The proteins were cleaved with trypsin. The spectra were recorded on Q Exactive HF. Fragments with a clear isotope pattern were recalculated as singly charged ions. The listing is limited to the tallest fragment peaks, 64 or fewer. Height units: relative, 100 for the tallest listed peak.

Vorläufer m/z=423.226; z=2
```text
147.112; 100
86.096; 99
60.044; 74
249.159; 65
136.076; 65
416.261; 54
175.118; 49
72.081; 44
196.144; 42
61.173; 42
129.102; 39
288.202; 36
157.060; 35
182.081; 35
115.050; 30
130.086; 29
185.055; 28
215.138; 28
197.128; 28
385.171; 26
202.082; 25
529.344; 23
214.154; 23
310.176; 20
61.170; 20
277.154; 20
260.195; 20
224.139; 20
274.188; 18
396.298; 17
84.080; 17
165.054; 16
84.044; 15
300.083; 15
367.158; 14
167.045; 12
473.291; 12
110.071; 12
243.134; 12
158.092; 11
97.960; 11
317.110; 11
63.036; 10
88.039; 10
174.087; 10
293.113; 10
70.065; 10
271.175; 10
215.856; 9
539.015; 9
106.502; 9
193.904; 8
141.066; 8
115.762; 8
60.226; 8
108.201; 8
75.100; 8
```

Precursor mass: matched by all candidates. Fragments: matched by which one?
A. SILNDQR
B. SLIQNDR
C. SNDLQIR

C fits best. A count of matched b and y ions gives 1 for A, 1 for B and 6 for C.

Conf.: probable, 95%
Ions assigned: 60.044 is a1, 84.044 is immonium Q-NH3, 86.096 is immonium L/I, 88.039 is immonium D, 158.092 is y1-NH3, 174.087 is a2, 175.118 is y1, 185.055 is b2-NH3, 202.082 is b2, 271.175 is y2-NH3, 288.202 is y2, 300.083 is b3-NH3, 317.110 is b3, 416.261 is y3, 529.344 is y4